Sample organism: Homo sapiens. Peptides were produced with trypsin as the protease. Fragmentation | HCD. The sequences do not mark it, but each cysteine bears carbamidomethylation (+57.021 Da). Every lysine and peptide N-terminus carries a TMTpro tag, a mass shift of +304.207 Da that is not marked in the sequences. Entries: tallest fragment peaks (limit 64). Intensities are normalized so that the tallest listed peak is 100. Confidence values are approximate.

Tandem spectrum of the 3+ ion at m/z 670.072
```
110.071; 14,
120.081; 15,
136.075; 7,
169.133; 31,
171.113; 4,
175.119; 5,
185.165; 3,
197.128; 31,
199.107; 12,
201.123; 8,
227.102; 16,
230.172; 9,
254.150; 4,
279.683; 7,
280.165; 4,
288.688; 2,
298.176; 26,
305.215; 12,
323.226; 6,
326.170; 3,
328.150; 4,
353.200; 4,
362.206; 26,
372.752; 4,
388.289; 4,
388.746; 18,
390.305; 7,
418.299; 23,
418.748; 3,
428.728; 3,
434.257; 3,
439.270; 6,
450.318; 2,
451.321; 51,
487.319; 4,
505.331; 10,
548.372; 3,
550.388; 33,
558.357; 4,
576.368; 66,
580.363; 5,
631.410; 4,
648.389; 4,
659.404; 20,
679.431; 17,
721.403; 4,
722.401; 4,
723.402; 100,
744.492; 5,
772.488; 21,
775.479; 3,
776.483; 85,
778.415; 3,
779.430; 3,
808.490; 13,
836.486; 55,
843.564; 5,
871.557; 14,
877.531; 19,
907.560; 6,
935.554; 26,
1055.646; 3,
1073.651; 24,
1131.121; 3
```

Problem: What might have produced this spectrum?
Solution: LSAM(ox)LVPVTPEVK
Confidence in the match: 99%

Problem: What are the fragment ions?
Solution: VP-CO internal 169.133, TP-CO internal 171.113, VP internal 197.128, TP internal 199.107, VT internal 201.123, PE internal 227.102, PVT-H2O internal 280.165, PVT internal 298.176, intact tag 305.215, PEV internal 326.170, TPE internal 328.150, y4 2+ 388.746, a1 390.305, b1 418.299, y5 2+ 439.270, y1 451.321, b2-H2O 487.319, b2 505.331, a3 548.372, y2 550.388, b3-H2O 558.357, b3 576.368, b4-CH4SO 659.404, y3 679.431, b4 723.402, b5-CH4SO 772.488, y4 776.483, a5 808.490, b5 836.486, b6-CH4SO 871.557, y5 877.531, a6 907.560, b6 935.554, y7-H2O 1055.646, y7 1073.651

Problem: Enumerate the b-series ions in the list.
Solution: b1, b2, b3, b4, b5 and b6.

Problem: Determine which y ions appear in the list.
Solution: y1, y2, y3, y4, y5 and y7.

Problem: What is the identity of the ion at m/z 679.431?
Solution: You are looking at y3 at m/z 679.431, which corresponds to the last 3 residues (EVK), charge 1+.